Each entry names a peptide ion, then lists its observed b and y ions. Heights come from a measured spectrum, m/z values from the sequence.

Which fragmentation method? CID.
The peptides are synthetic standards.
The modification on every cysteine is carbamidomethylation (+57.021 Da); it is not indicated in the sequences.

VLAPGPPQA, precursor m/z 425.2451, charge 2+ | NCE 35
412.2191:999 "y4"
381.2496:849 "b4"
469.2405:799 "y5"
632.3766:789 "b7"
566.2933:579 "y6"
284.1969:490 "b3"
213.1598:210 "b2"
637.3304:120 "y7"
760.4352:70 "b8"
315.1663:50 "y3"
218.1135:40 "y2"
535.3239:20 "b6"

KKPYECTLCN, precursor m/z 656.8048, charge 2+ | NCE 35
590.7781:999 "b9++"
1056.4125:549 "y8"
1020.5182:490 "b8"
293.0914:200 "y2"
646.3559:160 "b5"
806.3865:120 "b6"
257.1972:110 "b2"
517.3133:110 "b4"
907.4342:110 "b7"
510.7628:100 "b8++"
1184.5074:90 "y9"
667.2538:60 "y5"
592.7574:50 "y9++"
796.2964:50 "y6"
1180.5490:50 "b9"
406.1755:40 "y3"
507.2232:30 "y4"
354.2500:20 "b3"
454.2207:20 "b7++"
959.3597:20 "y7"

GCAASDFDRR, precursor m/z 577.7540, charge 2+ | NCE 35
331.2201:999 "y2"
824.2880:490 "b8"
593.3154:240 "y4"
175.1190:210 "y1"
562.1926:190 "b6"
289.0965:180 "b3"
469.2279:150 "y8++"
980.3890:130 "b9"
360.1336:120 "b4"
447.1656:90 "b5"
218.0594:70 "b2"
433.7094:60 "y7++"
709.2610:60 "b7"
398.1908:40 "y6++"
446.2470:40 "y3"
549.2433:40 "y9++"
708.3423:30 "y5"
795.3744:30 "y6"
354.6748:20 "y5++"
866.4115:20 "y7"
937.4486:10 "y8"

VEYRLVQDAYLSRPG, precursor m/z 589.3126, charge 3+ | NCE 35
797.4229:999 "b13++"
675.8563:350 "b11++"
416.2252:330 "y4"
529.3093:310 "y5"
719.3723:210 "b12++"
619.3142:170 "b10++"
537.7825:150 "b9++"
329.1932:110 "y3"
692.3726:110 "y6"
878.4366:110 "y8"
502.2640:90 "b8++"
444.7505:70 "b7++"
1074.5579:50 "b9"
763.4097:40 "y7"
888.4938:40 "b7"
173.0921:30 "y2"
346.6899:30 "y6++"
503.7513:30 "y9++"
553.2855:30 "y10++"
760.4352:30 "b6"
265.1583:20 "y5++"
382.2085:20 "y7++"
548.2827:20 "b4"
1003.5208:20 "b8"
1237.6212:20 "b10"
439.7220:10 "y8++"
661.3668:10 "b5"
769.4097:10 "y13++"

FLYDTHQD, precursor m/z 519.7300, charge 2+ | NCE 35
778.3002:999 "y6"
261.1598:300 "b2"
615.2369:140 "y5"
500.2100:80 "y4"
453.2112:70 "b7++"
424.2231:60 "b3"
262.1034:40 "y2"
389.1819:40 "b6++"
539.2500:40 "b4"
891.3843:30 "y7"
399.1623:20 "y3"
446.1958:20 "y7++"
777.3566:20 "b6"

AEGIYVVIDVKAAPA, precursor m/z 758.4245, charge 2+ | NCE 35
713.9006:999 "b14++"
1329.7413:719 "b13"
722.9059:639 "y14++"
665.3743:170 "b13++"
556.3453:150 "y6"
732.3926:150 "b7"
671.3723:140 "y7"
883.5247:140 "y9"
784.4564:130 "y8"
633.3243:120 "b6"
594.3372:100 "b11++"
845.4767:90 "b8"
1145.6565:80 "y11"
457.2769:70 "y5"
629.8557:70 "b12++"
658.3846:70 "y13++"
960.5037:70 "b9"
1059.5721:50 "b10"
534.2559:40 "b5"
982.5931:40 "y10"
1258.7042:40 "b12"
258.1085:30 "b3"
371.1925:30 "b4"
1187.6670:30 "b11"
442.2660:20 "y9++"
573.3319:20 "y11++"
329.1819:10 "y4"

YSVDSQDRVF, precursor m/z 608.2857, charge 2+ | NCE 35
866.4003:999 "y7"
525.7462:989 "b9++"
751.3734:609 "y6"
965.4687:609 "y8"
951.4166:480 "b8"
1050.4851:360 "b9"
536.2827:340 "y4"
465.1980:310 "b4"
483.2380:300 "y8++"
476.2120:290 "b8++"
251.1026:240 "b2"
664.3413:220 "y5"
421.2558:180 "y3"
526.7540:180 "y9++"
795.3156:180 "b7"
1052.5007:140 "y9"
552.2300:120 "b5"
265.1547:100 "y2"
680.2886:60 "b6"
332.6743:40 "y5++"
350.1711:30 "b3"
376.1903:30 "y6++"
433.7038:30 "y7++"

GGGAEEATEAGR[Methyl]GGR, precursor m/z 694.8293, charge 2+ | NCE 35
444.7359:999 "y9++"
509.2572:939 "y10++"
673.2787:839 "b8"
587.3372:769 "y6"
637.8078:549 "y13++"
666.3185:340 "y14++"
289.1619:150 "y3"
802.3214:130 "b9"
516.3001:120 "y5"
609.2971:120 "y12++"
501.1940:100 "b6"
572.2311:100 "b7"
573.7785:100 "y11++"
888.4646:100 "y9"
1214.5397:100 "b14"
409.2174:90 "y8++"
817.4275:90 "y8"
716.3798:80 "y7"
873.3585:80 "b10"
1100.4967:80 "b12"
372.1514:70 "b5"
1217.5869:70 "y12"
930.3799:60 "b11"
243.1088:50 "b4"
1017.5072:40 "y10"
358.6935:30 "y7++"
459.2786:30 "y4"
607.7734:20 "b14++"
1146.5498:20 "y11"
1157.5182:20 "b13"
232.1404:10 "y2"
550.7520:10 "b12++"
579.2627:10 "b13++"

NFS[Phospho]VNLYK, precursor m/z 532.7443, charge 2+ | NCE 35
803.3699:999 "y6"
475.7228:509 "y7++"
262.1186:290 "b2"
310.1761:220 "y2"
636.3715:150 "y5"
423.2602:80 "y3"
429.1170:80 "b3"
755.3124:80 "b6"
642.2283:30 "b5"
918.3757:30 "b7"
318.6894:20 "y5++"
537.3031:20 "y4"
950.4383:20 "y7"

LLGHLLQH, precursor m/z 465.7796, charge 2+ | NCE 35
352.6956:999 "y6++"
704.3839:799 "y6"
156.0768:609 "y1"
775.4825:609 "b7"
409.2376:410 "y7++"
510.3035:270 "y4"
421.2558:230 "b4"
227.1754:190 "b2"
647.3624:190 "y5"
397.2194:150 "y3"
324.2156:140 "b6++"
534.3398:130 "b5"
211.1315:80 "b4++"
284.1969:60 "b3"
817.4679:40 "y7"
255.6554:20 "y4++"
388.2449:20 "b7++"

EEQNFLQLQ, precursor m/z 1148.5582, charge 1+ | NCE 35
1002.4891:999 "b8"
889.4050:350 "b7"
761.3464:160 "b6"
648.2624:100 "b5"
501.1940:90 "b4"
890.4730:80 "y7"
762.4145:50 "y6"
388.2191:20 "y3"
1019.5156:10 "y8"